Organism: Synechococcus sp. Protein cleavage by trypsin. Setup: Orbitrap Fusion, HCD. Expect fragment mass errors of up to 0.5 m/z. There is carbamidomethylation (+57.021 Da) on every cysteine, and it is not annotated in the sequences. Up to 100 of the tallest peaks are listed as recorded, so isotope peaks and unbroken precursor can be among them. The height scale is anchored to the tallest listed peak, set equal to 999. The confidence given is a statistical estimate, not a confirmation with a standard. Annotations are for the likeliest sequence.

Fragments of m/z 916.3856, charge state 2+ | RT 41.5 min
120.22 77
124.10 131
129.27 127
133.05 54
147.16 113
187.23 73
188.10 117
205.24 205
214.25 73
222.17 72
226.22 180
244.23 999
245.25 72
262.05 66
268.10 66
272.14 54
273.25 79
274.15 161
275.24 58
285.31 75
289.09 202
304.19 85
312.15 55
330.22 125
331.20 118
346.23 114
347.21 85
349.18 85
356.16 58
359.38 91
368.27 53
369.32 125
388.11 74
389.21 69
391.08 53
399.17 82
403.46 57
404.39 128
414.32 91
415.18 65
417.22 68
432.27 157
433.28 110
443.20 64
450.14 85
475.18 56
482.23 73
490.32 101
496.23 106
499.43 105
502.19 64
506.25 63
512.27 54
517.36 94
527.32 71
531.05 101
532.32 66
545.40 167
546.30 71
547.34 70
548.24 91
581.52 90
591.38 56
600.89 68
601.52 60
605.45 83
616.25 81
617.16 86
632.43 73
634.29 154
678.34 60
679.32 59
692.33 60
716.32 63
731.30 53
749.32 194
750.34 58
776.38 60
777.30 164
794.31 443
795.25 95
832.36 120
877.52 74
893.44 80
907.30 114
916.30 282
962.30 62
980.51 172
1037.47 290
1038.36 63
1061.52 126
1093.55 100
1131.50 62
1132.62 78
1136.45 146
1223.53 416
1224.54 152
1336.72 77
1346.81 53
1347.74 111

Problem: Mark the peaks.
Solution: 120.22 [F immonium] | 147.16 [y1] | 187.23 [b2-H2O] | 188.10 [b2-NH3] | 205.24 [b2] | 226.22 [y2-H2O] | 244.23 [y2] | 262.05 [b3] | 349.18 [b4] | 359.38 [y3] | 490.32 [y4] | 496.23 [b5] | 591.38 [b6-H2O] | 605.45 [y5] | 678.34 [b7-H2O] | 692.33 [y6] | 731.30 [y7-H2O] | 749.32 [y7] | 750.34 [y7 isotope] | 877.52 [y8] | 907.30 [p-H2O^2] | 1037.47 [y9] | 1038.36 [y9 isotope] | 1136.45 [y10] | 1223.53 [y11] | 1224.54 [y11 isotope] | 1336.72 [y12]

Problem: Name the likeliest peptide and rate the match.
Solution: GM(+15.99)GSFLSVCQGSDMDPK (very high, 99%)

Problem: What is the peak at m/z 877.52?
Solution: m/z 877.52 is assigned as y8, that is, the last 8 residues (QGSDMDPK), charge 1+.

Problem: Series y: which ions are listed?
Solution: y1, y2, y3, y4, y5, y6, y7, y8, y9, y10, y11 and y12.

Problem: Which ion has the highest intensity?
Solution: At m/z 244.23: y2, corresponding to the last 2 residues (PK), charge 1+.

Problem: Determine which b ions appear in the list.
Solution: b2, b3, b4 and b5.